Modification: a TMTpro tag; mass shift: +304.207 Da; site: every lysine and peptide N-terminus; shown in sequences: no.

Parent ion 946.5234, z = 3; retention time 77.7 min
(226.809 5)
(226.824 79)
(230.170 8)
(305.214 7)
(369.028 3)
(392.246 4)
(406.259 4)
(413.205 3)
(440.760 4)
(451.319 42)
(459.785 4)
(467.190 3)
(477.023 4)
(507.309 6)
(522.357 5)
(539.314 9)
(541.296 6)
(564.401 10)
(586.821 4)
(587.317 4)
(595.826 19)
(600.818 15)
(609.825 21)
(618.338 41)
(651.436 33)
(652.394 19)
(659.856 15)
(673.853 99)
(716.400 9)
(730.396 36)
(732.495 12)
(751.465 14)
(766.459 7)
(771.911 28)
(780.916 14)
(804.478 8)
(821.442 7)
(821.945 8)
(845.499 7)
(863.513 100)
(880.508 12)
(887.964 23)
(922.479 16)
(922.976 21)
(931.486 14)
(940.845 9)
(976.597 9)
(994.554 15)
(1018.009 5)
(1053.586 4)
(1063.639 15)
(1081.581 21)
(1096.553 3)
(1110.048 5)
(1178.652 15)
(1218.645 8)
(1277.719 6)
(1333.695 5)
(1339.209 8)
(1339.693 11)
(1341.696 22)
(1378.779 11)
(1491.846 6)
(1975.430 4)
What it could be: {"SFIVENSHQITVDSLPDSIK": "very strong, 99%"}
Calculated monoisotopic mass: 2836.5468 Da | Explained intensity: 69% | Backbone bonds with an ion: 19 of 19 | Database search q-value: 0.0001 | Protein: Acetoacetate metabolism regulatory protein atoC (atoC, Q6MMW8) | Position in protein: 375-394 | Neutral mass: 2836.548 Da | Residues whose order the peaks leave open: none
Peak identities: 305.214 is cleaved tag; 392.246 is b(1); 413.205 is int(DSLP); 451.319 is y(1); 539.314 is b(2); 564.401 is y(2); 600.818 is b(8)-H2O(2+); 609.825 is b(8)(2+); 651.436 is y(3); 652.394 is b(3); 673.853 is b(9)(2+); 730.396 is b(10)(2+); 751.465 is b(4); 766.459 is y(4); 771.911 is b(11)-H2O(2+); 780.916 is b(11)(2+); 821.442 is b(12)-H2O(2+); 821.945 is b(12)-NH3(2+); 845.499 is y(5)-H2O; 863.513 is y(5); 880.508 is b(5); 887.964 is b(13)(2+); 922.479 is b(14)-H2O(2+); 922.976 is b(14)-NH3(2+); 931.486 is b(14)(2+); 940.845 is parent-NH3(3+); 976.597 is y(6); 994.554 is b(6); 1053.586 is a(7); 1063.639 is y(7); 1081.581 is b(7); 1178.652 is y(8); 1218.645 is b(8); 1277.719 is y(9); 1378.779 is y(10); 1491.846 is y(11)

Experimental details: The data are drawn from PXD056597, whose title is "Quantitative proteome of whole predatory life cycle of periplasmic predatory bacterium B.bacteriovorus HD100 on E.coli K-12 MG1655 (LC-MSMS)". The origin of the sample is Bdellovibrio bacteriovorus HD100. Conditions of this sample: strain: HD100 and K-12 MG1655; material: cell pellet; genotype: wild type; medium: Ca/HEPES buffer. The protein sample was treated with trypsin for digestion. Spectrometer: Orbitrap Fusion Lumos.